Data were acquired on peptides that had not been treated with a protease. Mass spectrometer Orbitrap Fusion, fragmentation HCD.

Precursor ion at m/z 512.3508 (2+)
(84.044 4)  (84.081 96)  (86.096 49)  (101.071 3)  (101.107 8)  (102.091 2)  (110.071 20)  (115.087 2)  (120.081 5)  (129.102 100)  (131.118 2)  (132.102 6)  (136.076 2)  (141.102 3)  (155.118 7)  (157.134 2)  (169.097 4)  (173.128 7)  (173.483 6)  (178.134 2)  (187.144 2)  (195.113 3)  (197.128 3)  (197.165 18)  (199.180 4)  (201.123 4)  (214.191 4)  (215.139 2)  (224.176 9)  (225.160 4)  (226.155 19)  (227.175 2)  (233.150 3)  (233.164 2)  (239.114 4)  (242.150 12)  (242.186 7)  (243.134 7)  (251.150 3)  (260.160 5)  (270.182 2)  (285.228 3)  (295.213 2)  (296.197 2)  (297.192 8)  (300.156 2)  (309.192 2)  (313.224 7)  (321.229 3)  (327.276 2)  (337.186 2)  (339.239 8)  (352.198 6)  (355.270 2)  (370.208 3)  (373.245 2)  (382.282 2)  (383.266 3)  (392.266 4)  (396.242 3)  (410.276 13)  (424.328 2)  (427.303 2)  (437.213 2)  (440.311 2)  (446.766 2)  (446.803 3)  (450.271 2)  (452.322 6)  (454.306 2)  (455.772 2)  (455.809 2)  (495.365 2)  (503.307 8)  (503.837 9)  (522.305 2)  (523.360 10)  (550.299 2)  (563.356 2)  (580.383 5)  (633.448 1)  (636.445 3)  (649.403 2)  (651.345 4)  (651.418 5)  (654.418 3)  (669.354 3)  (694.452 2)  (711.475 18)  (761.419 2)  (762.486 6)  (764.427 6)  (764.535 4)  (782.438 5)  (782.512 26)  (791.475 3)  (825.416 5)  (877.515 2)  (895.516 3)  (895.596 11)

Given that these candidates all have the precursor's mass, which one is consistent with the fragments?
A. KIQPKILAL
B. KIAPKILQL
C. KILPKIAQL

KIAPKILQL, choice B. Counting the matched b and y ions gives 5 for A, 11 for B and 9 for C.

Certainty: very high, 99%
Interpreted peaks:
mz,ion
84.04,immonium Q-NH3
84.08,immonium K-NH3
86.10,immonium L/I
101.07,immonium Q
101.11,a1
132.10,y1
197.13,b4-NH3++
214.19,a2
224.18,b2-H2O
225.16,b2-NH3
242.15,y2-H2O
242.19,b2
243.13,y2-NH3
260.16,y2
285.23,a3
295.21,b3-H2O
296.20,b3-NH3
297.19,int. APK
313.22,b3
339.24,int. PKI
373.25,y3
382.28,a4
392.27,b4-H2O
410.28,b4
446.80,b8++
452.32,int. PKIL
503.84,precursor-NH3++
580.38,int. PKILQ
633.45,b6-H2O
694.45,y6-NH3
711.48,y6
764.54,b7
782.51,y7
895.60,y8
Probable second peptide in the scan: KLLGELHTL/2 at m/z 512.31, with y2 233.15, b3 355.27, y3 370.21, b6 654.42, y6 669.35, y7 782.44, b7 791.48